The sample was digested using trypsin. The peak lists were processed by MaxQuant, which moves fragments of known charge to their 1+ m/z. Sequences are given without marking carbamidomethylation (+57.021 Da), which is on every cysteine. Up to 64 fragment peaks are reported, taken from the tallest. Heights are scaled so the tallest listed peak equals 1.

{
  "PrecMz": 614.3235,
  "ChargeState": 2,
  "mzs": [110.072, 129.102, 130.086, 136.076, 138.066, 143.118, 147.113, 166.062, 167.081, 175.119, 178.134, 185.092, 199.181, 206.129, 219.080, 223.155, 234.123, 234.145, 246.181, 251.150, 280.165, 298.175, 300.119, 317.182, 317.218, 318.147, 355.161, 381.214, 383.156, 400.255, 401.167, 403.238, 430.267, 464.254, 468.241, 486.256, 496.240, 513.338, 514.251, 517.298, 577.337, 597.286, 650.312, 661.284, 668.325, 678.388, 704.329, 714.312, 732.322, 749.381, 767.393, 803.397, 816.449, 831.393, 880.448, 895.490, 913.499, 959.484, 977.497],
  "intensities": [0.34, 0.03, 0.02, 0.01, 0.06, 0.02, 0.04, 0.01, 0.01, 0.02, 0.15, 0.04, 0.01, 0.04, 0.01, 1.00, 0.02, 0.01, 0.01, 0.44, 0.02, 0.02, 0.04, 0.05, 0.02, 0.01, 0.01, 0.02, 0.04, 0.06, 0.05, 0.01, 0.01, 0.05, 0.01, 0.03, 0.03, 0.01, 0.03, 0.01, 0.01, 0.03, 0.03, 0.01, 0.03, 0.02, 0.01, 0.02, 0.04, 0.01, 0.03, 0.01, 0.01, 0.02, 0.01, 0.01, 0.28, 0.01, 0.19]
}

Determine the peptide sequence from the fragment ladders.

The neutral mass calculated from the precursor m/z 614.3235 and charge 2+ is 1226.632 Da.

The y ladder begins at 19.018 (water plus a proton) and is read from the C-terminus:
y1 147.113: +128.095 = K
y2 246.181: +99.068 = V
y3 317.218: +71.037 = A
y4 464.254: +147.036 = M(+15.99)
y5 577.337: +113.083 = L/I
y6 678.388: +101.051 = T
y8 880.448: +202.060 = a gap, perhaps A + M, or D + S
y9 977.497: +97.049 = P
The whole peptide (MH+) lies 250.14 above the last y ion, matching a gap, perhaps H + L/I

Reading, N- to C-terminus: (250.14 Da)P(202.060 Da)TLM(+15.99)AVK (unresolved stretches are given as masses). I and L are not distinguished.

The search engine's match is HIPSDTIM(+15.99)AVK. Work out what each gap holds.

HI weighs 250.143, for the gap of 250.14.
SD weighs 202.059, for the gap of 202.060.
Total: 1226.633 Da calculated, 1226.632 Da from the precursor.

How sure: near certain
Peak assignments: imm. H at 110.072; y1-H2O at 129.102; y1-NH3 at 130.086; y1 at 147.113; int(PS-H2O) at 167.081; int(PS) at 185.092; int(M(+15.99)A) at 219.080; a2 at 223.155; y2 at 246.181; b2 at 251.150; int(IPS-H2O) at 280.165; int(IPS) at 298.175; int(PSD) at 300.119; y3 at 317.218; int(M(+15.99)AV) at 318.147; y4-CH4SO at 400.255; int(PSDT) at 401.167; y4 at 464.254; y5-CH4SO at 513.338; int(PSDTI) at 514.251; y5 at 577.337; int(PSDTIM(+15.99)) at 661.284; y6 at 678.388; y8-CH4SO at 816.449; y8 at 880.448; y9-CH4SO at 913.499; y9-H2O at 959.484; y9 at 977.497